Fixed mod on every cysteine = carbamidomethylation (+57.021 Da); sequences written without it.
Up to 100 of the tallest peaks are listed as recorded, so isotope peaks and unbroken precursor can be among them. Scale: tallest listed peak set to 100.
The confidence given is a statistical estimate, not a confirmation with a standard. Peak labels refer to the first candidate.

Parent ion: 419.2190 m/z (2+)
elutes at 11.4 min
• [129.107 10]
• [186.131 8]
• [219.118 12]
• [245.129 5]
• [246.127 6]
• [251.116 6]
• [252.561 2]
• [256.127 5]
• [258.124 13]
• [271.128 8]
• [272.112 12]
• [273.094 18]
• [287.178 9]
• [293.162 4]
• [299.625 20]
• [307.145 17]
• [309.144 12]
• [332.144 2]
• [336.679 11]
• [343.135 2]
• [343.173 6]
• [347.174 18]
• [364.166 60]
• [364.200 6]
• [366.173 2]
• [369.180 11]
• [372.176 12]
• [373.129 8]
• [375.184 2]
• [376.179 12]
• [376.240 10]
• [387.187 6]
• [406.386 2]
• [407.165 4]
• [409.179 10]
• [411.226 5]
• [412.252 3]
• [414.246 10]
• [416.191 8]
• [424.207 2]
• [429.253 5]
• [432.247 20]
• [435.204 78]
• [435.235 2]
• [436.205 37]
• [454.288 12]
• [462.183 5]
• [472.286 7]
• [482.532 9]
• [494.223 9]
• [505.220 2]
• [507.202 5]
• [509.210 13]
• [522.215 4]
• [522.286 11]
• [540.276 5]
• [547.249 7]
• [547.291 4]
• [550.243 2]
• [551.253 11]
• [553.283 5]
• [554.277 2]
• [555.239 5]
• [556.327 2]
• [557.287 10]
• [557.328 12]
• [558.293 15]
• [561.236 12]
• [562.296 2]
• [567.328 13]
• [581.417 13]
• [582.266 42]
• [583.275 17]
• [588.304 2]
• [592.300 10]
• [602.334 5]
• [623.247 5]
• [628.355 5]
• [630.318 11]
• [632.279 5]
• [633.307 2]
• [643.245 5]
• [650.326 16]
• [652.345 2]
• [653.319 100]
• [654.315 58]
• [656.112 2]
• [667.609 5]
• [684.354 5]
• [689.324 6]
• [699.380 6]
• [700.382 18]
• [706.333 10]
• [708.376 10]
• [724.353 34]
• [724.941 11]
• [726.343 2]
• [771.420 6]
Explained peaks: 307.145 (y2), 347.174 (int. AFAG), 364.166 (y3), 435.204 (y4), 436.205 (y4 13C), 582.266 (y5), 583.275 (y5 13C), 653.319 (y6), 724.353 (y7)
Call: IAAFAGCK, 99%
Mods: only the fixed ones; Calculated mass: 836.4215 Da; Error: +2.4 ppm; Intensity explained: 36%; Precursor neutral mass: 836.423 Da

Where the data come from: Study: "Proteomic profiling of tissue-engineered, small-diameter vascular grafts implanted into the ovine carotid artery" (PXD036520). Sample origin: Ovis aries. Digested with trypsin. Instrument: timsTOF Pro.